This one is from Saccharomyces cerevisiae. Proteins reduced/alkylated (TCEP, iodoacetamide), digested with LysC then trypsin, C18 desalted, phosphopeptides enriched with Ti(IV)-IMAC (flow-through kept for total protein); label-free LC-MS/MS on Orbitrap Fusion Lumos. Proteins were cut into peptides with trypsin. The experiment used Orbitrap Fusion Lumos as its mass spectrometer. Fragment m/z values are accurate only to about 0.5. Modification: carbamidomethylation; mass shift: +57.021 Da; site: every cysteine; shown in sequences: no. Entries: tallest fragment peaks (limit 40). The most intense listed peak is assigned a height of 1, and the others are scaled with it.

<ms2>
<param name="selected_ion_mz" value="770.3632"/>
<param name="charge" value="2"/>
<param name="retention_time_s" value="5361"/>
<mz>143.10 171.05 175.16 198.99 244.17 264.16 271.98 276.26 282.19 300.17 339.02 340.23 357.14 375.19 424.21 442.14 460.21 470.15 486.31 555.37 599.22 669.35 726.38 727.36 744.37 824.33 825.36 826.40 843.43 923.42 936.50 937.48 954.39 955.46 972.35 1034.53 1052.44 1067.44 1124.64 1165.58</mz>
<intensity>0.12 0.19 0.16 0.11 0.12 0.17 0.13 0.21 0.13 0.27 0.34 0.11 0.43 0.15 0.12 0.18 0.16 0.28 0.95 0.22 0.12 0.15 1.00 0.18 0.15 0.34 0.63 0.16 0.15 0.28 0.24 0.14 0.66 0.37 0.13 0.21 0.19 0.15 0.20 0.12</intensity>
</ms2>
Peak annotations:
175.16 → y1 +R
276.26 → y2 +T
486.31 → y4 +PI
824.33 → y7 +GNS[Phospho]
923.42 → y8 +V
1052.44 → y9 +E
1165.58 → y10 +I
375.19 → b4
555.37 → y5-H3PO4
669.35 → y6-H3PO4
726.38 → y7-H3PO4
825.36 → y8-H3PO4
954.39 → y9-H3PO4
1034.53 → y9-H2O
1067.44 → y10-H3PO4
1124.64 → y11-H3PO4
198.99 → b2-H2O
300.17 → b3-H2O
357.14 → b4-H2O
470.15 → b5-H2O
599.22 → b6-H2O
460.21 → a5
727.36 → y7-H3PO4 isotope
826.40 → y8-H3PO4 isotope
955.46 → y9-H3PO4 isotope
Proposed peptides:
#1 ESTGIEVGNS[Phospho]PITR | 99%
Formula: C60H103N18O27P
Calculated monoisotopic mass: 1538.6978 Da
Error: +9.1 ppm
Explained intensity: 76%
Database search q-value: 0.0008
Order not shown by the fragments: E1-G4, G8-S10, P11-I12